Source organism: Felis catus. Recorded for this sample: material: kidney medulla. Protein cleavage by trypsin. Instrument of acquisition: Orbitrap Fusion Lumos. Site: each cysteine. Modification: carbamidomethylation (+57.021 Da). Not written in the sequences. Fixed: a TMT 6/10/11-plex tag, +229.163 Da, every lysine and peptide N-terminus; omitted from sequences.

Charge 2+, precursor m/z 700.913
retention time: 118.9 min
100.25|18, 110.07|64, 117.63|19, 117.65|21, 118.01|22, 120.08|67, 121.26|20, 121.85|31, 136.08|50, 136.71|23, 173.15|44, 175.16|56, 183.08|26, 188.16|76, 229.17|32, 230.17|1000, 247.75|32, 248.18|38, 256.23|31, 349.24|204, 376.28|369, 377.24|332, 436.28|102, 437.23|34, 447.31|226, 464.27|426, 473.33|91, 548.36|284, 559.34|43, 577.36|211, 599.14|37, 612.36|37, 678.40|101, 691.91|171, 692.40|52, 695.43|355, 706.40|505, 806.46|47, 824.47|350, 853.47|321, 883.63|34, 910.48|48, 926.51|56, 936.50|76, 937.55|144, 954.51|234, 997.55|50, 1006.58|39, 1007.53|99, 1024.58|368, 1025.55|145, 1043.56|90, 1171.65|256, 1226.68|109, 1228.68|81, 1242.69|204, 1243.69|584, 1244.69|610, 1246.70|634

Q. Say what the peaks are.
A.
376.28,y1 +K
447.31,y2 +A
548.36,y3 +T
695.43,y4 +F
824.47,y5 +E
937.55,y6 +I
1024.58,y7 +S
377.24,b1 +F
464.27,b2 +S
577.36,b3 +I
706.40,b4 +E
853.47,b5 +F
954.51,b6 +T
1025.55,b7 +A
678.40,y4-NH3
806.46,y5-H2O
1006.58,y7-H2O
559.34,b3-H2O
936.50,b6-H2O
1007.53,b7-H2O
349.24,a1
436.28,a2
926.51,a6
997.55,a7
691.91,precursor-H2O++
692.40,precursor-NH3++
120.08,immonium F
230.17,whole tag

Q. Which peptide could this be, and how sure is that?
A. FSIEFTAK (prob. 0.99)

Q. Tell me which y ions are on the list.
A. y1, y2, y3, y4, y5, y6 and y7.

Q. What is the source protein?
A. Cystatin kininogen-type domain-containing protein (KNG1, A0ABI7ZEX4), residues 317 to 324.

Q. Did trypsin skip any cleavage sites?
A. Count: 0.